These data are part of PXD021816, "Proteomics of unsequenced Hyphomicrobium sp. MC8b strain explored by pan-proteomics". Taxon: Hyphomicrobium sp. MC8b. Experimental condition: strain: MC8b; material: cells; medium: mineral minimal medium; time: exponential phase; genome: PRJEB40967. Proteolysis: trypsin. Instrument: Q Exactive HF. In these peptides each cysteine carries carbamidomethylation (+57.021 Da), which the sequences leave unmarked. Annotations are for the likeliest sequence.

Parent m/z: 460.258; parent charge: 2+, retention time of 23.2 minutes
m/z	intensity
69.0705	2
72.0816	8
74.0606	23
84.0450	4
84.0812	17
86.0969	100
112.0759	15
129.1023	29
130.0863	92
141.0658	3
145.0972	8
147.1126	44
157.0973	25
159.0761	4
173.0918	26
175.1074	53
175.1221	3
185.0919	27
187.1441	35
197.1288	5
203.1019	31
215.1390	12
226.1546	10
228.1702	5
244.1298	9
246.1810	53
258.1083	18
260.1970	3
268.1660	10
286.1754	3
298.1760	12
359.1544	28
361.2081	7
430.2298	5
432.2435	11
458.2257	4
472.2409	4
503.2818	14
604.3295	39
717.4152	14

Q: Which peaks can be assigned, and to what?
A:
mz,ion
147.11,y1 +K
246.18,y2 +V
361.21,y3 +D
432.24,y4 +A
503.28,y5 +A
604.33,y6 +T
717.42,y7 +I
203.10,b2 +TT
129.10,y1-18
130.09,y1-17
228.17,y2-18
185.09,b2-18
298.18,b3-18
74.06,a1
175.11,a2
145.10,internal TA-28
173.09,internal TA
187.14,internal TI-28
197.13,internal TI-18
215.14,internal TI
244.13,internal TAA
258.11,internal AAD
268.17,internal ITA-18
286.18,internal ITA
359.15,internal TAAD
72.08,V immonium
84.08,K-17 immonium
86.10,L/I immonium

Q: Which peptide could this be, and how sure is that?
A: TTITAADVK
Probability correct: 99%
Other possibilities: none in contention

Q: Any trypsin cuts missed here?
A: Missed sites: 0.

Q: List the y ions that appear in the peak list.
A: y1, y2, y3, y4, y5, y6 and y7.

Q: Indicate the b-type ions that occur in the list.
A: b2.